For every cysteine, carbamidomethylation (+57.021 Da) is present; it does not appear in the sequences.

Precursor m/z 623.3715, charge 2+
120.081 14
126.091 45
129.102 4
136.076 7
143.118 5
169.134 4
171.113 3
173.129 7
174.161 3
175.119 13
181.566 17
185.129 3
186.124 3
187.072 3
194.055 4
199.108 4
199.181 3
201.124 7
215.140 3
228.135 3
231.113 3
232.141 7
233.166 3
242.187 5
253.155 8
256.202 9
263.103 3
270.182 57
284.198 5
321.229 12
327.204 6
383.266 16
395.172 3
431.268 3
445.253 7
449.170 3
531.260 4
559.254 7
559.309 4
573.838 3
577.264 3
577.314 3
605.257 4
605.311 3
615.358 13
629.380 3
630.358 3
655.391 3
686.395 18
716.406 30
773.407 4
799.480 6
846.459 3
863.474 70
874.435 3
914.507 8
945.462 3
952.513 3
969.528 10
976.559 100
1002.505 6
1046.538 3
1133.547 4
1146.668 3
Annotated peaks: 120.081 F immonium | 126.091 K(ac)-NH3 immonium | 143.118 K(ac) immonium | 175.119 y1 | 232.141 y2 | 242.187 a2 | 253.155 b2-NH3 | 256.202 int K(ac)L-CO | 270.182 b2 | 284.198 int K(ac)L | 383.266 b3 | 431.268 int K(ac)LF | 445.253 y4 | 573.838 y9(2+) | 615.358 y5 | 716.406 y6 | 863.474 y7 | 976.559 y8 | 1146.668 y9
Match: VK(ac)LFTK(ac)NVGR (confidence 90%)
Modifications: acetylation on K2 and acetylation on K6 | Molecular formula: C57H96N16O15 | Mass error: +3.5 ppm | Matched intensity: 65% | Bonds covered: 8 of 9 | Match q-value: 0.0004 | Protein: DNA damage-binding protein CMR1 (CMR1, Q12510) | Taxon: Saccharomyces cerevisiae | Precursor neutral mass: 1244.728 Da

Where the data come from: The sample was obtained from Saccharomyces cerevisiae. Bead-beating lysis, reduction/alkylation, LysC digestion (or Sulfo-NHS acetylation plus trypsin for Lys variants), C18 stage-tip desalting; C18 nanoLC 95-min gradient, Orbitrap Eclipse data-dependent HCD MS/MS. Conditions of this sample: material: cells; medium: medium lacking leucine and uracil. Protease: trypsin. The mass spectrometer used was Orbitrap Eclipse, with HCD as the fragmentation method.